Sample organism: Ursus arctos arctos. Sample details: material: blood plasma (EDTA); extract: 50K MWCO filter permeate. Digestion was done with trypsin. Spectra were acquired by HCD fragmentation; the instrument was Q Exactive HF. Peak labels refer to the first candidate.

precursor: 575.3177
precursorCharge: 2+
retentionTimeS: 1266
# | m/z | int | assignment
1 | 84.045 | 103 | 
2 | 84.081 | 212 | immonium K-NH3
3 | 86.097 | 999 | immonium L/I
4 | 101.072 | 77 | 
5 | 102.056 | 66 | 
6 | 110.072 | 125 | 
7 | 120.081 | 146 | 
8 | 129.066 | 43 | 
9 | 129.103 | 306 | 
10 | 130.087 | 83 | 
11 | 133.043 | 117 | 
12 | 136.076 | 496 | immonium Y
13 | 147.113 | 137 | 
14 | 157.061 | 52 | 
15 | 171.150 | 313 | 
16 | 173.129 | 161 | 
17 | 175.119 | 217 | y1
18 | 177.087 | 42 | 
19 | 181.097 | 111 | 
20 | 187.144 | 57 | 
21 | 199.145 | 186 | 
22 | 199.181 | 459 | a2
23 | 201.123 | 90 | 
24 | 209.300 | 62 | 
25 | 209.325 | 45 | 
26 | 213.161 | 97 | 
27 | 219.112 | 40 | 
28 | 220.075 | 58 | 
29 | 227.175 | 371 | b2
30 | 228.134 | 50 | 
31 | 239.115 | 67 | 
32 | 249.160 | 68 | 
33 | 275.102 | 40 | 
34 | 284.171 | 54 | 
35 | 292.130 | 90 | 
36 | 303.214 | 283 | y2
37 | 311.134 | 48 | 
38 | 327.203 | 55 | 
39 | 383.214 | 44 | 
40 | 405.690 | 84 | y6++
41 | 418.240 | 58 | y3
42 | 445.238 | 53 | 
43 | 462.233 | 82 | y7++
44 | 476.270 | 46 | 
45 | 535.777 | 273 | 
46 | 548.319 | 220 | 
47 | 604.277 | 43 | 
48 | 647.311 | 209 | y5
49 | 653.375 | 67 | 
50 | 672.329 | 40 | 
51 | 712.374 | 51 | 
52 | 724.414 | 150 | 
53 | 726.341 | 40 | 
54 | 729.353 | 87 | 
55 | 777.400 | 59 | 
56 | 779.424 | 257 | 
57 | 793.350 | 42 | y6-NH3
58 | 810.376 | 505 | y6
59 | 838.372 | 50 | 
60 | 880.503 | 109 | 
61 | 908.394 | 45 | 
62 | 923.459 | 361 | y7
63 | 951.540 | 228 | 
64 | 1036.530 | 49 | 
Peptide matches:
1) LLIYDNDKR 0.99
Calculated mass: 1148.6190 Da | Precursor error: +1.6 ppm | Backbone bonds with an ion: 6 of 8 | Precursor neutral mass: 1148.621 Da | Order taken from the database: D5-N6